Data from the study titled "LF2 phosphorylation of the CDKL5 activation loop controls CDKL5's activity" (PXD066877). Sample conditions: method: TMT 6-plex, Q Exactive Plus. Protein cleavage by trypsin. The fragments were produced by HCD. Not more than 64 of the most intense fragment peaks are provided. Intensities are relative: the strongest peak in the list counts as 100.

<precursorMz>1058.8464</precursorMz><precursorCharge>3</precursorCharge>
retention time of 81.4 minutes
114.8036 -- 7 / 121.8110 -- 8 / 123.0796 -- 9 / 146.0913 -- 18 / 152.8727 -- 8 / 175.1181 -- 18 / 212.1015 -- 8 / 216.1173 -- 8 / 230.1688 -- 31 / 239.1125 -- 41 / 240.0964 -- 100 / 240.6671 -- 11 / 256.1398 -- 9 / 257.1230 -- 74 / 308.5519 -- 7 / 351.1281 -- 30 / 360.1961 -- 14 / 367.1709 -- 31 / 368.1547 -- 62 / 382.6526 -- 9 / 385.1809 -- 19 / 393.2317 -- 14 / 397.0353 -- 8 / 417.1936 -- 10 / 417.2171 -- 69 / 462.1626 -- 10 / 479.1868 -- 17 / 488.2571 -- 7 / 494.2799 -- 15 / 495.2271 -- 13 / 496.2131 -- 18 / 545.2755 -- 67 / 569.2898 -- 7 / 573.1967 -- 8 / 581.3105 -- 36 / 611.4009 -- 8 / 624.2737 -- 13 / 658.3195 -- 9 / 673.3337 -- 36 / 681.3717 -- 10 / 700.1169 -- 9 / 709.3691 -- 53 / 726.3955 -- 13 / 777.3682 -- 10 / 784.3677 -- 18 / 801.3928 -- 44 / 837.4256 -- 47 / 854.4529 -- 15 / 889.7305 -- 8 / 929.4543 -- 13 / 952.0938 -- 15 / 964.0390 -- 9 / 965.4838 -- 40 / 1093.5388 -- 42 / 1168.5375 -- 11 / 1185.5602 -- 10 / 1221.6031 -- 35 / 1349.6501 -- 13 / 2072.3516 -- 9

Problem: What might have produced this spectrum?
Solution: [TMT6plex]-YTSQQQQQQQQQQQQQQQQGAGGQR (confident)

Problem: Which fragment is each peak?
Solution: y1 at 175.1181; whole tag at 230.1688; internal-QQ at 257.1230; y3 at 360.1961; internal-QQQ at 385.1809; b1 at 393.2317; y4 at 417.2171; y5 at 488.2571; b2 at 494.2799; y6 at 545.2755; b3 at 581.3105; y7 at 673.3337; a4 at 681.3717; b4 at 709.3691; y8-NH3 at 784.3677; y8 at 801.3928; b5 at 837.4256; y9 at 929.4543; b6 at 965.4838; b7 at 1093.5388; y11-NH3 at 1168.5375; y11 at 1185.5602; b8 at 1221.6031; b9 at 1349.6501

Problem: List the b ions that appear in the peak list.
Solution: b1, b2, b3, b4, b5, b6, b7, b8 and b9.

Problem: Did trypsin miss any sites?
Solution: There are none.